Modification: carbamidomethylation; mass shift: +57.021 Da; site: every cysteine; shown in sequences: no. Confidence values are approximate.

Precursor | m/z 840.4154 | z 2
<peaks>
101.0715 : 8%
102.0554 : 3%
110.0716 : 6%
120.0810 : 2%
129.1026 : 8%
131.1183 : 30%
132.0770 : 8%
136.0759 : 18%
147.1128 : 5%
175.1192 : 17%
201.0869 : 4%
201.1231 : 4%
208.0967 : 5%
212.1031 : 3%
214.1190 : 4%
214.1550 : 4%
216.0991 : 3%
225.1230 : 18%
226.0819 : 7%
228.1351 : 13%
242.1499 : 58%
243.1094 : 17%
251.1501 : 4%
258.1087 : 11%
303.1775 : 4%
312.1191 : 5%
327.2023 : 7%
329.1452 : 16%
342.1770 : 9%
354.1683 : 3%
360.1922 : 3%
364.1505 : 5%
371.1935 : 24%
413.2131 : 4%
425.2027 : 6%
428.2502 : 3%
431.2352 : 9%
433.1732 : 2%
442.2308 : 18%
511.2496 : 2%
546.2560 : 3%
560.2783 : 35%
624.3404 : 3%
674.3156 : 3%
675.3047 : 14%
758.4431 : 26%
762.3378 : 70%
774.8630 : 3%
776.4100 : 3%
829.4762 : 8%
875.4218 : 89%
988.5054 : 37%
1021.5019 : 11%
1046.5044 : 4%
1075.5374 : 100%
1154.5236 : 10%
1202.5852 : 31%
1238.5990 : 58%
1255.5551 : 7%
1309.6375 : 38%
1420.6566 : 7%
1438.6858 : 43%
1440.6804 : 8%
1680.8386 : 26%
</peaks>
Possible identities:
* LQEAYSILSDEQQR	near certain
Theoretical neutral mass: 1678.8162 Da | Share of listed intensity explained: 71% | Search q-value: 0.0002 | Species: Trypanosoma brucei | Measured neutral mass: 1678.816 Da | Order not shown by the fragments: L1-Q2
Explained peaks: immonium Q = 101.0715 | immonium E = 102.0554 | immonium Y = 136.0759 | y_1 = 175.1192 | int. EA = 201.0869 | int. SI = 201.1231 | a_2 = 214.1550 | b_2-NH3 = 225.1230 | b_2 = 242.1499 | int. QE = 258.1087 | y_2 = 303.1775 | int. QEA = 329.1452 | b_3-NH3 = 354.1683 | int. EAY = 364.1505 | b_3 = 371.1935 | b_4-NH3 = 425.2027 | y_3 = 431.2352 | b_4 = 442.2308 | y_4 = 560.2783 | b_6-H2O = 674.3156 | y_5 = 675.3047 | y_6 = 762.3378 | y_13-H2O++ = 774.8630 | y_7 = 875.4218 | y_8 = 988.5054 | y_9 = 1075.5374 | y_10 = 1238.5990 | y_11 = 1309.6375 | y_12 = 1438.6858

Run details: Derived from Trypanosoma brucei. Protease used: trypsin. Run on Q Exactive. The software merged each recognised isotope cluster into one peak at charge 1.